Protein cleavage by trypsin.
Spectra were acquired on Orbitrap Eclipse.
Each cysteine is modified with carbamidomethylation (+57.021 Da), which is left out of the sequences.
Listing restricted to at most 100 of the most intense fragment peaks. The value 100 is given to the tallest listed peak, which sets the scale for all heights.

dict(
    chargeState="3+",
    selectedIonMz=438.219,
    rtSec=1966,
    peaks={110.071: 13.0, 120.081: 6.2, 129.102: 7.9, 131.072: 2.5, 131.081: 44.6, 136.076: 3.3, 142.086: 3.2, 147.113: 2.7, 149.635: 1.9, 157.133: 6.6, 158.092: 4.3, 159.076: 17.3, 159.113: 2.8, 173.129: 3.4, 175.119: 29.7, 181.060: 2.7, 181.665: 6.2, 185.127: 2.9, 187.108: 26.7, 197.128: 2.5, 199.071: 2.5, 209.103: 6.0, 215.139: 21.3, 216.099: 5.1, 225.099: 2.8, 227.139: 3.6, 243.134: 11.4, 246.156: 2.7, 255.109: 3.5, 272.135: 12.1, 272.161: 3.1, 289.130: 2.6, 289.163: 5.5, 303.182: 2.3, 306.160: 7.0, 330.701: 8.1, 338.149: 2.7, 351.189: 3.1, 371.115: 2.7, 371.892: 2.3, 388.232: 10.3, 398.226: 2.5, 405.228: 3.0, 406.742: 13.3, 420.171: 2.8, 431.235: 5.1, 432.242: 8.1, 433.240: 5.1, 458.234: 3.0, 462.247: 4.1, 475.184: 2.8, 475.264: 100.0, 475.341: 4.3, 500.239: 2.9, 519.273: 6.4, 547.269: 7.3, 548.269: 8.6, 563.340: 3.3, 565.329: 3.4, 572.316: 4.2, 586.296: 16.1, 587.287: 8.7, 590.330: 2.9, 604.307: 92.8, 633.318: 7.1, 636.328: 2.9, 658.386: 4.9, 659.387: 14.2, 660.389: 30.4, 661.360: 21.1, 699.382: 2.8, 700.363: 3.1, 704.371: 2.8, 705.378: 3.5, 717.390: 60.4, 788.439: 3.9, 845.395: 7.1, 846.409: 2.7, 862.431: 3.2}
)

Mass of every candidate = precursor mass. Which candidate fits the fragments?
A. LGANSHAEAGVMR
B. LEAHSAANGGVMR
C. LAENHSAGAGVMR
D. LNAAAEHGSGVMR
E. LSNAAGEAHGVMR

Choice B, LEAHSAANGGVMR.

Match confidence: very high
Ions assigned: 110.071: immonium H | 158.092: y1-NH3 | 175.119: y1 | 215.139: a2 | 243.134: b2 | 289.130: y2-NH3 | 306.160: y2 | 405.228: y3 | 462.247: y4 | 500.239: y10++ | 519.273: y5 | 633.318: y6 | 845.395: y9-NH3 | 862.431: y9
Apparently also in the isolation window: SALESVNR (2+), giving 159.076: b2 | 272.161: b3 | 289.163: y2 | 388.232: y3 | 475.264: y4 | 604.307: y5 | 717.390: y6